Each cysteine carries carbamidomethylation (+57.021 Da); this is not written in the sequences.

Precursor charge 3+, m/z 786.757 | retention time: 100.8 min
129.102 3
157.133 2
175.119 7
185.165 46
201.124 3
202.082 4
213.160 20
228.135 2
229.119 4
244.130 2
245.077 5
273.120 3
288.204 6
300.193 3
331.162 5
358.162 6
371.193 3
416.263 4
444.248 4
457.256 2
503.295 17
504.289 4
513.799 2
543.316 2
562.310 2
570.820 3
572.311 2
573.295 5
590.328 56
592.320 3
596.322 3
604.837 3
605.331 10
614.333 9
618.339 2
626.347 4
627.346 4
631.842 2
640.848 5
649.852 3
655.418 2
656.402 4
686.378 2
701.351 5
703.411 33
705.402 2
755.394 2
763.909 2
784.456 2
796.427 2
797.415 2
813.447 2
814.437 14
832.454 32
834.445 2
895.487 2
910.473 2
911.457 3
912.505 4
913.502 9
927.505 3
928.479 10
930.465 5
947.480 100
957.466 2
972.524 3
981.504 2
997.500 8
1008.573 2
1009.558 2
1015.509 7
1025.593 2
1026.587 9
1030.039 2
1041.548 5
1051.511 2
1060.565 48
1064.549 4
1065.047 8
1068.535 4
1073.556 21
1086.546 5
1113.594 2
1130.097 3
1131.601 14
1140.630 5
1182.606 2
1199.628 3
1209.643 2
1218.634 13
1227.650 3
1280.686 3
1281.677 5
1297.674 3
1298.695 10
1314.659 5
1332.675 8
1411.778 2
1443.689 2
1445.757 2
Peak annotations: 175.119 y1, 185.165 a2, 201.124 LS internal, 202.082 NS internal, 213.160 b2, 228.135 LN internal, 229.119 ID internal, 244.130 N[Deamidated]K internal, 245.077 DE internal, 273.120 NSA internal, 288.204 y2, 300.193 b3, 331.162 SN[Deamidated]K internal, 358.162 IDE internal, 371.193 IEQ internal, 416.263 y3, 444.248 LSN[Deamidated]K internal, 457.256 b8^2, 503.295 y4, 513.799 b9^2, 543.316 b5, 562.310 b10-NH3^2, 570.820 b10^2, 572.311 y5-H2O, 573.295 y5-NH3, 590.328 y5, 605.331 b11-H2O^2, 614.333 b11^2, 640.848 b12-H2O^2, 649.852 b12^2, 656.402 b6, 686.378 y6-NH3, 703.411 y6, 755.394 b14-NH3^2, 763.909 b14^2, 814.437 y7-H2O, 832.454 y7, 895.487 b8-H2O, 913.502 b8, 928.479 b17^2, 947.480 y8, 972.524 y17^2, 1008.573 b9-H2O, 1009.558 b9-NH3, 1026.587 b9, 1030.039 y18^2, 1060.565 y9, 1064.549 y19-H2O^2, 1065.047 y19-NH3^2, 1073.556 y19^2, 1113.594 y10-H2O, 1130.097 y20^2, 1131.601 y10, 1140.630 b10, 1209.643 b11-H2O, 1218.634 y11, 1227.650 b11, 1280.686 b12-H2O, 1281.677 b12-NH3, 1298.695 b12, 1314.659 y12-H2O, 1332.675 y12, 1411.778 b13, 1445.757 y13
Best match: VLSN[Deamidated]KIEQLNSAIDEISSQLR (confidence 95%)
Modified residues: deamidation on N4; Monoisotopic mass: 2357.2438 Da; Explained intensity: 85%; Bond coverage: 19 of 20; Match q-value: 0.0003; Neutral mass: 2357.249 Da; Order not shown by the fragments: E7-Q8

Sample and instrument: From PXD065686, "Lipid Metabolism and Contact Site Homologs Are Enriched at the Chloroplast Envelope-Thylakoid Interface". Species: Lathyrus oleraceus. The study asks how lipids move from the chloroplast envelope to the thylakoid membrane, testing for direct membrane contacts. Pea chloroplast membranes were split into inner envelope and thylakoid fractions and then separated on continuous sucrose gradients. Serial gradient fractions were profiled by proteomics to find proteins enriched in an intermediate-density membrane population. Experimental condition: material: chloroplast membrane fraction; extract: sucrose gradient membrane fraction, in-gel tryptic digest. Digest: trypsin. Measurements were performed with Orbitrap Eclipse as the instrument.